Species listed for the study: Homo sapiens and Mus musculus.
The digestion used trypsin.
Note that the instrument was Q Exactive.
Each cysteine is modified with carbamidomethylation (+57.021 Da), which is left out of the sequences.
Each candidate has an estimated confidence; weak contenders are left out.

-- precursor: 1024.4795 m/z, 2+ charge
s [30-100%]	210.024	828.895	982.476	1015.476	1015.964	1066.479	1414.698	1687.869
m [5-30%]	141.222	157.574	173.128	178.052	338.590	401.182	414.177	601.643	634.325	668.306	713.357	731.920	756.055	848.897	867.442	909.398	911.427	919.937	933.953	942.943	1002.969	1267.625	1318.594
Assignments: y6 = 713.357, y9 +SHE = 1066.479, y13++ = 828.895, y15++ +LD = 942.943, b6 = 867.442, b7 +D = 982.476, b10++ +SHE = 668.306, b13++ +PTY = 848.897, b15++ +GI = 933.953, b10-NH3 = 1318.594, parent-H2O++ = 1015.476, parent-NH3++ = 1015.964
Best match: YLDRYRDSHEPTYGIY
Confidence in the match: high, 90%
Modified residues: none
Molecular formula: C93H130N24O29
Monoisotopic mass: 2046.9436 Da
Precursor error: +0.4 ppm
Explained intensity: 54%
Observed mass: 2046.944 Da
Order not shown by the fragments: L2-D3, R4-R6, S8-E10, P11-Y13, G14-I15